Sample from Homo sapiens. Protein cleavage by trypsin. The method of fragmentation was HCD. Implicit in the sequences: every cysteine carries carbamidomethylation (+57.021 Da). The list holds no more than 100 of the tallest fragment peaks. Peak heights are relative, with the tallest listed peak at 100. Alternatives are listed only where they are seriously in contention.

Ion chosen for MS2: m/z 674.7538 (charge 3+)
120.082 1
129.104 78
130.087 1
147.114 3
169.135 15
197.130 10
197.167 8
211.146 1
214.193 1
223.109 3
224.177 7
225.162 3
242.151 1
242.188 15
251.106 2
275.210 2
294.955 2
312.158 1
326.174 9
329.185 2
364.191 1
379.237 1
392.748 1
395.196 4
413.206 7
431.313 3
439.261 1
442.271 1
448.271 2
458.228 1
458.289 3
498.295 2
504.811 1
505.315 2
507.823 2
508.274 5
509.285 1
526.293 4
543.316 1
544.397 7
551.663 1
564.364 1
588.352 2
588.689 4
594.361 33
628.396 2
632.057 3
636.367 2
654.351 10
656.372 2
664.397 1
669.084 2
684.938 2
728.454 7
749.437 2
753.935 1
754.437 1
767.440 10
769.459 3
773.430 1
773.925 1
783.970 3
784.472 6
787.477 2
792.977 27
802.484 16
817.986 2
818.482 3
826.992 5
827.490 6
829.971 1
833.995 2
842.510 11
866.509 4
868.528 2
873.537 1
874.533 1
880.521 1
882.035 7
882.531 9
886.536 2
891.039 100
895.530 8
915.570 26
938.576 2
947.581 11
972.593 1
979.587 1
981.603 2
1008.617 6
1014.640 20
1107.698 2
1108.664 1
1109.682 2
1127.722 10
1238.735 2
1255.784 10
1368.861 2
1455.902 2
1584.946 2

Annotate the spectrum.
y(1) +K (147.114); y(2) +K (275.210); y(3) +R (431.313); y(4) +L (544.397); y(6) +EE (802.484); y(7) +L (915.570); y(7)++ (458.289); y(8) +V (1014.640); y(8)++ (507.823); y(9) +I (1127.722); y(9)++ (564.364); y(10) +Q (1255.784); y(10)++ (628.396); y(11) +I (1368.861); y(11)++ (684.938); y(12) +S (1455.902); y(12)++ (728.454); y(13) +E (1584.946); y(13)++ (792.977); y(14)++ +V (842.510); y(15)++ +P (891.039); y(15)+++ (594.361); y(16)++ +L (947.581); y(16)+++ (632.057); b(2) +KL (242.188); b(8) (895.530); b(8)++ (448.271); b(9) +I (1008.617); b(9)++ (504.811); b(15)++ (874.533); b(16)++ +K (938.576); y(1)-H2O (129.104); y(1)-NH3 (130.087); y(6)-H2O (784.472); y(13)-H2O++ (783.970); y(14)-NH3++ (833.995); y(15)-H2O++ (882.035); y(15)-NH3++ (882.531); b(2)-H2O (224.177); b(2)-NH3 (225.162); b(4)-NH3++ (211.146); b(8)-H2O++ (439.261); b(14)-H2O++ (787.477); a(2) (214.193); p-NH3+++ (669.084); internal PV-CO (169.135); internal PV (197.130); internal IQ (242.151); internal PVE (326.174); internal SIQ (329.185); internal PVES (413.206); internal SIQI (442.271); internal ESIQ (458.228); internal PVESI (526.293); internal PVESIQ (654.351); b(9)++ isotope (505.315)

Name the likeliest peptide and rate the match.
KLPVESIQIVLEELRKK
How sure: 0.99